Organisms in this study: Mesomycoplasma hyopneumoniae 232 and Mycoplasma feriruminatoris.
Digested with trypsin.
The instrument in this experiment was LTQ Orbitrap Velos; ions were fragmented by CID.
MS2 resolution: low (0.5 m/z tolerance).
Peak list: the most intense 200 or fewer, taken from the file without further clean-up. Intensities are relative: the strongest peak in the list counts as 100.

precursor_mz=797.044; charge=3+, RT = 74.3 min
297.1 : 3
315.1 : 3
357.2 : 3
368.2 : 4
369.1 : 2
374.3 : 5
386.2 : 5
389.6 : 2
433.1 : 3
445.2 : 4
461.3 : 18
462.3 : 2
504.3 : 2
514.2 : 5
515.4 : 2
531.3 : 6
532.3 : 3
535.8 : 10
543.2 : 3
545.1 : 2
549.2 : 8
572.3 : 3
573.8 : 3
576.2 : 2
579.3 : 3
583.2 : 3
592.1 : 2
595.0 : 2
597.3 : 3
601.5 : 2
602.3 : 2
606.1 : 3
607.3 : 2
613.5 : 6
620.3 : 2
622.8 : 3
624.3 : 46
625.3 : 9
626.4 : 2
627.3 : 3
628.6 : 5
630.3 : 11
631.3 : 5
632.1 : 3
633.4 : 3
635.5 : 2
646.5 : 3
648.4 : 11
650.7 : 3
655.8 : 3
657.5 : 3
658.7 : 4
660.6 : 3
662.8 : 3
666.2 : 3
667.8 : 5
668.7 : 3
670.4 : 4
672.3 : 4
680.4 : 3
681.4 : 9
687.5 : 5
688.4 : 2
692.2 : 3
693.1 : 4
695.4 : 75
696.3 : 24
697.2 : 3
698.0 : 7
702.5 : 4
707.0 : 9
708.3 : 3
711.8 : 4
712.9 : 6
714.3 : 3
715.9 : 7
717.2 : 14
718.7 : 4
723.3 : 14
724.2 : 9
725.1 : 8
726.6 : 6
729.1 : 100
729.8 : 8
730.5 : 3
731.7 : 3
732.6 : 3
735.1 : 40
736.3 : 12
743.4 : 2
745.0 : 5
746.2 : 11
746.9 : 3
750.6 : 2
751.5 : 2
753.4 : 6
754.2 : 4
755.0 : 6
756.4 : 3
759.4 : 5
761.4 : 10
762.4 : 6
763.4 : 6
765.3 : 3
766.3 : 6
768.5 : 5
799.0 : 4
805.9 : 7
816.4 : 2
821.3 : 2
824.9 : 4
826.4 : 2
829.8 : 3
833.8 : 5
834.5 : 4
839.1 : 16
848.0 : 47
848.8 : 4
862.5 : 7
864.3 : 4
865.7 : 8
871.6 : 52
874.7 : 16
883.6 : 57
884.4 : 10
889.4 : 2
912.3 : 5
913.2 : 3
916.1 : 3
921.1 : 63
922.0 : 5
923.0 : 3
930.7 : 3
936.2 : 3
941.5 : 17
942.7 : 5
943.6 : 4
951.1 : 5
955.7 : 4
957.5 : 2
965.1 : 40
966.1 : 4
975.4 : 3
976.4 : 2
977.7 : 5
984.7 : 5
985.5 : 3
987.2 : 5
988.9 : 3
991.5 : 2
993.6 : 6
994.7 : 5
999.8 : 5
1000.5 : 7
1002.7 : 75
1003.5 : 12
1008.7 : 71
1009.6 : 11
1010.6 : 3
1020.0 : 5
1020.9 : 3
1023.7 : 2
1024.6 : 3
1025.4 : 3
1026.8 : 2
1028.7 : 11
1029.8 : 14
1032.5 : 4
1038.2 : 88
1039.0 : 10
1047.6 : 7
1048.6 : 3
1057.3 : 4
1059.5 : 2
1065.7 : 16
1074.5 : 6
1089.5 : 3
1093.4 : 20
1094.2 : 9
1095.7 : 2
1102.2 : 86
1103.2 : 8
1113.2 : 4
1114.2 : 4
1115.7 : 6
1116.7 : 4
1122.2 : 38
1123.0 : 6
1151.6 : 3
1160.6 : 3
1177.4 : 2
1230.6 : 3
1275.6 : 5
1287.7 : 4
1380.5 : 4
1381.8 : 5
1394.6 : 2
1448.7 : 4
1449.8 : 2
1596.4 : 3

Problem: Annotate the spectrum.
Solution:
ion	m/z
y3	374.3
y4	461.3
y5	624.3
y6	695.4
y8	941.5
y9	1028.7
y11	1230.6
y16^2	871.6
y17^2	921.1
y18^2	1002.7
y19^2	1038.2
y20^2	1102.2
y20^3	735.1
b3	315.1
b4	386.2
b5	549.2
b6	648.4
b13^2	681.4
b16^2	848.0
b17^2	883.6
b18^2	965.1
b19^2	1008.7
b20^2	1065.7
b21^2	1122.2
b6-H2O	630.3
b7-H2O	761.4
b16-H2O^2	839.1
y4 M+1	462.3
y5 M+1	625.3
y6 M+1	696.3
y8 M+1	942.7

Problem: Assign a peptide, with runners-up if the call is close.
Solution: SVQAYVMGEHGDSSFVAYSNIK
ID confidence: near certain